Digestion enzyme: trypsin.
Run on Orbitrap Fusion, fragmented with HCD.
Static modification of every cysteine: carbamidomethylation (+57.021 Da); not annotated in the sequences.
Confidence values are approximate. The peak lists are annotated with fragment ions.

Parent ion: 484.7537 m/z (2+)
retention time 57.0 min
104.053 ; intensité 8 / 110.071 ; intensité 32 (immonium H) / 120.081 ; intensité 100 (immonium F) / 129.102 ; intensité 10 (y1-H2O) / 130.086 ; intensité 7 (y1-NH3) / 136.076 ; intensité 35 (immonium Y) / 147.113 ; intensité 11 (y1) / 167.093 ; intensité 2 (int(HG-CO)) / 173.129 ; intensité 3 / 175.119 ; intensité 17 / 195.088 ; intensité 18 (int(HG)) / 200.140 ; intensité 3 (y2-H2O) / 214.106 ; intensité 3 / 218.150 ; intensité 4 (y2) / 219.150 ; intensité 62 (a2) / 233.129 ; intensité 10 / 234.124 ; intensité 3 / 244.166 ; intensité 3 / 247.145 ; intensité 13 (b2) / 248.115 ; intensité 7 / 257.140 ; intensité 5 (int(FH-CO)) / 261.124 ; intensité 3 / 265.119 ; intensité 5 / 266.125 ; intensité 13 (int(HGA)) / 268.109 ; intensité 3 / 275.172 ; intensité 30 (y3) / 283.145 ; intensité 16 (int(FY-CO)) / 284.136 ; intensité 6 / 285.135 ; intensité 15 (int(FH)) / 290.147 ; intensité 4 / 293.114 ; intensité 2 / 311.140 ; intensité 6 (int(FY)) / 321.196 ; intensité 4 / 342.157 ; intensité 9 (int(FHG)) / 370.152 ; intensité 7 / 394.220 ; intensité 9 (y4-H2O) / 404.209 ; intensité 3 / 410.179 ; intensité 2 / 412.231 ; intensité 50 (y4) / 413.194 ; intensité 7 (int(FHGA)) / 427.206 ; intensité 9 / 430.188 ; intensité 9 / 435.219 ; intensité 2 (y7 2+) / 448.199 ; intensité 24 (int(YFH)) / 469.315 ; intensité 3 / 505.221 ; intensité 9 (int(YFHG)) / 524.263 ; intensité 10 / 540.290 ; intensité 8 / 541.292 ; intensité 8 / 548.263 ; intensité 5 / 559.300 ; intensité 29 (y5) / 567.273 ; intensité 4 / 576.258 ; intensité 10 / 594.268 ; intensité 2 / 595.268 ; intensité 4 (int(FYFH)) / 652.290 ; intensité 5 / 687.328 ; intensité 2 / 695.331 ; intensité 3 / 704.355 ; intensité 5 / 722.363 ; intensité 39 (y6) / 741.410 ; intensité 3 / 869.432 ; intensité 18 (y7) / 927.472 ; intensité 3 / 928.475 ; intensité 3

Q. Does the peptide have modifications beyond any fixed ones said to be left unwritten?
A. Modifications to report: none.

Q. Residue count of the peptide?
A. The peptide has 8 residues.

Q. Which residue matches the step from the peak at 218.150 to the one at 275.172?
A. Peak-to-peak difference 57.022; matches glycine (G), residue mass 57.021.

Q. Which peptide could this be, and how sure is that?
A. VFYFHGAK
How sure: 0.99

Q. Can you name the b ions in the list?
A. b2.